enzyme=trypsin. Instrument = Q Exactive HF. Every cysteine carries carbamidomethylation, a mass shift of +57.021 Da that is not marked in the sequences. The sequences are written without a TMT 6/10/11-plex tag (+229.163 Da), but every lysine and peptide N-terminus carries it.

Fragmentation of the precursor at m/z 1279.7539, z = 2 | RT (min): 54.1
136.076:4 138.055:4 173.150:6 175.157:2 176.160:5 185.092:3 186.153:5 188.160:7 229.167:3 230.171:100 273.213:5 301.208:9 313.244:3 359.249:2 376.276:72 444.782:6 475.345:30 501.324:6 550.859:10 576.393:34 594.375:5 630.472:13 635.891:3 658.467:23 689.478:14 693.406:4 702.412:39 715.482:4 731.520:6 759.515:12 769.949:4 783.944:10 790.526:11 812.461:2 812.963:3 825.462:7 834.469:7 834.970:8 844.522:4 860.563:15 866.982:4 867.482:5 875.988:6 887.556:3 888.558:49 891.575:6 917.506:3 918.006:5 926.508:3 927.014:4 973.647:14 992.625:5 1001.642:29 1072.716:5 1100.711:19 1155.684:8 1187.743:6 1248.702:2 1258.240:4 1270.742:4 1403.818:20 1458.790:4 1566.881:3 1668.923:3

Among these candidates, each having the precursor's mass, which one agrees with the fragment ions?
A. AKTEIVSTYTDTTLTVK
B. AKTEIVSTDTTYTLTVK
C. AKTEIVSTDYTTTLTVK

Result: C, AKTEIVSTDYTTTLTVK. Ion matches (b and y): 15 for A, 16 for B and 21 for C.

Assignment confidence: 99%
Identified fragments: 376.28 (y1), 475.35 (y2), 576.39 (y3), 689.48 (y4), 790.53 (y5), 891.58 (y6), 992.63 (y7), 1155.68 (y8), 1458.79 (y11), 301.21 (b1), 658.47 (b2), 759.52 (b3), 888.56 (b4), 1001.64 (b5), 1100.71 (b6), 1187.74 (b7), 1403.82 (b9), 702.41 (b9 2+), 1566.88 (b10), 783.94 (b10 2+), 834.47 (b11 2+), 359.25 (y1-NH3), 635.89 (b8-H2O 2+), 693.41 (b9-H2O 2+), 825.46 (b11-H2O 2+), 875.99 (b12-H2O 2+), 926.51 (b13-H2O 2+), 273.21 (a1), 630.47 (a2), 731.52 (a3), 860.56 (a4), 973.65 (a5), 1072.72 (a6), 1270.74 (p-H2O 2+), 136.08 (imm Y), 230.17 (whole tag), 834.97 (b11 2+ iso1), 927.01 (b13-H2O 2+ iso1)